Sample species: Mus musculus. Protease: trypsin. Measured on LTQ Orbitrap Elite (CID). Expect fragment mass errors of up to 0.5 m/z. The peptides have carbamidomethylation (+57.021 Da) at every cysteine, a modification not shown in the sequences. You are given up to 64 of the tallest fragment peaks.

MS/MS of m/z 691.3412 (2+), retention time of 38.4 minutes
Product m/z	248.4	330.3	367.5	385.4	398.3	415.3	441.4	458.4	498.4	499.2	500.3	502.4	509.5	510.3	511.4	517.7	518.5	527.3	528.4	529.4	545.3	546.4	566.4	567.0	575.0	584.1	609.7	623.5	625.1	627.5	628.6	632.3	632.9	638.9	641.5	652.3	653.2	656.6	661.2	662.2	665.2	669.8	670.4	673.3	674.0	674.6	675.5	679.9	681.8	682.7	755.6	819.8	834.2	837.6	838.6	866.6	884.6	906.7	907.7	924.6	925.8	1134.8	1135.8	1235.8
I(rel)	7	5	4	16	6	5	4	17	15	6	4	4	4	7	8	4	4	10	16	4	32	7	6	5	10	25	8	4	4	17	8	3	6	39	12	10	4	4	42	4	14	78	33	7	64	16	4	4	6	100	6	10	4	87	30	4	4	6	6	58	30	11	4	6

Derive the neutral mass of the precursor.
It comes to 1380.668 Da, via (m/z − 1.00728) × 2.

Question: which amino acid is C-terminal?
K (lysine).

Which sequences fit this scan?
(carb)-GDNQSPIELHTK (confidence 85%)

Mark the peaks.
248.4 = y2, 330.3 = b3, 385.4 = y3, 441.4 = b4-NH3, 458.4 = b4, 498.4 = y4, 499.2 = y4 isotope, 527.3 = b5-H2O, 545.3 = b5, 546.4 = b5 isotope, 575.0 = y10-H2O 2+, 584.1 = y10 2+, 627.5 = y5, 628.6 = y5 isotope, 641.5 = y11 2+, 682.7 = precursor-H2O 2+, 837.6 = y7, 838.6 = y7 isotope, 866.6 = b8-H2O, 884.6 = b8, 924.6 = y8, 925.8 = y8 isotope, 1235.8 = b11

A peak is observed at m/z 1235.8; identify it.
For m/z 1235.8, the assignment is b11: the first 11 residues (GDNQSPIELHT), charge 1+.

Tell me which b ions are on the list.
b3, b4, b5, b8 and b11.